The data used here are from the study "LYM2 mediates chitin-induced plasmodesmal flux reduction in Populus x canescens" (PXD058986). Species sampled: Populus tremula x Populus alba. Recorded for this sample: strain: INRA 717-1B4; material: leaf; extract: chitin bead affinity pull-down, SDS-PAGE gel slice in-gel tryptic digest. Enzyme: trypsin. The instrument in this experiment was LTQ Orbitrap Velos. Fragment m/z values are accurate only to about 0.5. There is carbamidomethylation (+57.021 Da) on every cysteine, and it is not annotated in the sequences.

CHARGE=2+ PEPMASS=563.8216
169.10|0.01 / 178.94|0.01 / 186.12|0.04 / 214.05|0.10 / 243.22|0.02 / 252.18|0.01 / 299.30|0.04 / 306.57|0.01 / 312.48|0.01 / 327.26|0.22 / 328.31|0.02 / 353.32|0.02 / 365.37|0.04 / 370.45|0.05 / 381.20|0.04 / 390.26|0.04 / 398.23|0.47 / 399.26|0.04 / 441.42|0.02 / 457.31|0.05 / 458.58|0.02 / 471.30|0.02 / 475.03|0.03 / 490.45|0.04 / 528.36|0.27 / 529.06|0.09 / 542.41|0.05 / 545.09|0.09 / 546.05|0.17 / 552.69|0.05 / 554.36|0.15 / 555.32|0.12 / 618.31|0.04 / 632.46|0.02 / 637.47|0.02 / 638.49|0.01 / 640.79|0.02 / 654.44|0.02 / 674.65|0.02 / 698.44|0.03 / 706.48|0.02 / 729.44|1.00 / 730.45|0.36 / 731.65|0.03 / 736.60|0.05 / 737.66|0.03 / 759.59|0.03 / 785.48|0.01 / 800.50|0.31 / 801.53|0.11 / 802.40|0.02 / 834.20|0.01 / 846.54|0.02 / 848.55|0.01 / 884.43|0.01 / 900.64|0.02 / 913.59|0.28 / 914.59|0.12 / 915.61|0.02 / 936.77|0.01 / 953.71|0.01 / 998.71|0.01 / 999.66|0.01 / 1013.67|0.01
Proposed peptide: NVLAPAAPFAR
Confidence: 0.98
Modified residues: none; Molecular formula: C52H83N15O13; Explained intensity: 64%; Bond coverage: 4 of 10; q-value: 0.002; Measured neutral mass: 1125.629 Da
Fragment annotation: a2 = 186.12 | b2 = 214.05 | a3 = 299.30 | b3 = 327.26 | y7++ = 365.37 | b4-NH3 = 381.20 | b4 = 398.23 | b4 13C = 399.26 | y9++ = 457.31 | y4 = 490.45 | b7 = 637.47 | y7 = 729.44 | y7 13C = 730.45 | y8 = 800.50 | y8 13C = 801.53 | y9 = 913.59 | y9 13C = 914.59